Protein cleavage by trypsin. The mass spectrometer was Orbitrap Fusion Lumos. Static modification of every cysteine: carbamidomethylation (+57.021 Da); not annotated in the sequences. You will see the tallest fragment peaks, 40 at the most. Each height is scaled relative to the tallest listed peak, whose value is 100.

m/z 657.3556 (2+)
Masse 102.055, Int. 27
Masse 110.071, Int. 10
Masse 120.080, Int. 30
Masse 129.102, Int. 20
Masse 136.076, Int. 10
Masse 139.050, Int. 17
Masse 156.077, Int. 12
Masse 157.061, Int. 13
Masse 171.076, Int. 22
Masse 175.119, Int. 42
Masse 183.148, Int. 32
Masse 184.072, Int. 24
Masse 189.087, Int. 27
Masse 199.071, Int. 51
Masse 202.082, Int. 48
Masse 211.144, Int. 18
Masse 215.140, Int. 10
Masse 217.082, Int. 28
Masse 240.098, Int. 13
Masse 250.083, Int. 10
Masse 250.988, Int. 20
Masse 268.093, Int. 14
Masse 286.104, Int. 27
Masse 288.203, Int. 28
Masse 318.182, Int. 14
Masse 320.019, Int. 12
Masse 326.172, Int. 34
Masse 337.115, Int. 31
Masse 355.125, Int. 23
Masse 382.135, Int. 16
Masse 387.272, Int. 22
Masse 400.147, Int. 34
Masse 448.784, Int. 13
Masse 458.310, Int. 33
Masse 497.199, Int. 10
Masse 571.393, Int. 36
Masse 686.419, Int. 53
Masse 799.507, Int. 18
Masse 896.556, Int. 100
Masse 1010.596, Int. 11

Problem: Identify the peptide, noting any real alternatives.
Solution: ESSNPLDLAVLR
Confidence in the match: 99%
Could also be: n/a

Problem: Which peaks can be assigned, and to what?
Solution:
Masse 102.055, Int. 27 [a(1)]
Masse 110.071, Int. 10 [unassigned]
Masse 120.080, Int. 30 [unassigned]
Masse 129.102, Int. 20 [unassigned]
Masse 136.076, Int. 10 [unassigned]
Masse 139.050, Int. 17 [unassigned]
Masse 156.077, Int. 12 [unassigned]
Masse 157.061, Int. 13 [unassigned]
Masse 171.076, Int. 22 [unassigned]
Masse 175.119, Int. 42 [y(1)]
Masse 183.148, Int. 32 [int. PL-CO]
Masse 184.072, Int. 24 [int. SN-H2O]
Masse 189.087, Int. 27 [a(2)]
Masse 199.071, Int. 51 [b(2)-H2O]
Masse 202.082, Int. 48 [int. SN]
Masse 211.144, Int. 18 [int. PL]
Masse 215.140, Int. 10 [unassigned]
Masse 217.082, Int. 28 [b(2)]
Masse 240.098, Int. 13 [unassigned]
Masse 250.083, Int. 10 [unassigned]
Masse 250.988, Int. 20 [unassigned]
Masse 268.093, Int. 14 [unassigned]
Masse 286.104, Int. 27 [b(3)-H2O]
Masse 288.203, Int. 28 [y(2)]
Masse 318.182, Int. 14 [unassigned]
Masse 320.019, Int. 12 [unassigned]
Masse 326.172, Int. 34 [int. PLD]
Masse 337.115, Int. 31 [unassigned]
Masse 355.125, Int. 23 [unassigned]
Masse 382.135, Int. 16 [unassigned]
Masse 387.272, Int. 22 [y(3)]
Masse 400.147, Int. 34 [b(4)-H2O]
Masse 448.784, Int. 13 [y(8) 2+]
Masse 458.310, Int. 33 [y(4)]
Masse 497.199, Int. 10 [b(5)-H2O]
Masse 571.393, Int. 36 [y(5)]
Masse 686.419, Int. 53 [y(6)]
Masse 799.507, Int. 18 [y(7)]
Masse 896.556, Int. 100 [y(8)]
Masse 1010.596, Int. 11 [y(9)]

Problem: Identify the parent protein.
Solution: Bromodomain adjacent to zinc finger domain protein 2A (baz2a, B7ZS37), residues 1380 to 1391 (other genes whose proteins hold it: 1).

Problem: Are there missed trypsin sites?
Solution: Count: 0.

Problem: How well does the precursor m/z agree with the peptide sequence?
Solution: That is an error of -1.5 ppm, since the calculated m/z is 657.3566.